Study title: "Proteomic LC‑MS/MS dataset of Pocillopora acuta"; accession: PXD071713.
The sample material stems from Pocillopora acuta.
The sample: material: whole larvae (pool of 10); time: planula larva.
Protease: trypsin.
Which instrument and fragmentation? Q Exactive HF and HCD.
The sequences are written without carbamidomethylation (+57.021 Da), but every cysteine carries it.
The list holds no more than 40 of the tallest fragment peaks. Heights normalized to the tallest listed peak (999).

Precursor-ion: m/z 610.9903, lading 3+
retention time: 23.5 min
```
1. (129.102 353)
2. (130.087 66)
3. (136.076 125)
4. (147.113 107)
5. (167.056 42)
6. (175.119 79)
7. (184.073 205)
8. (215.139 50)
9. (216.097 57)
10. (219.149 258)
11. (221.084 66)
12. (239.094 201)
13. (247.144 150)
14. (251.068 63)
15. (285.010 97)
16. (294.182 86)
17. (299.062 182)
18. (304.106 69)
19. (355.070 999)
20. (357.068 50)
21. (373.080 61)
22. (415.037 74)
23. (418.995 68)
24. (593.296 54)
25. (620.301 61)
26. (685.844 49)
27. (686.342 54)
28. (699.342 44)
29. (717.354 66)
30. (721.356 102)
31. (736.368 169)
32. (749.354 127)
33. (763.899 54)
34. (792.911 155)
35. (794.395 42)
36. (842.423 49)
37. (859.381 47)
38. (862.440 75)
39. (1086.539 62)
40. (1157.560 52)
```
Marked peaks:
y1-H2O	129.102
y1-NH3	130.087
y1	147.113
a2	219.149
b2	247.144
y2	294.182
y5	620.301
y13^2	685.844
y13^2 iso1	686.342
y14^2	736.368
y15^2	792.911
y8	862.440
y10	1086.539
y11	1157.560
Best candidate: VFITNVASHGGKPNDFK [99%]
Elemental formula: C83H127N23O24
Calculated mass: 1829.9424 Da
Bond coverage: 9 of 16
Residues whose order the peaks leave open: V1-F2, N5-V6, S8-H9, G10-K12, P13-D15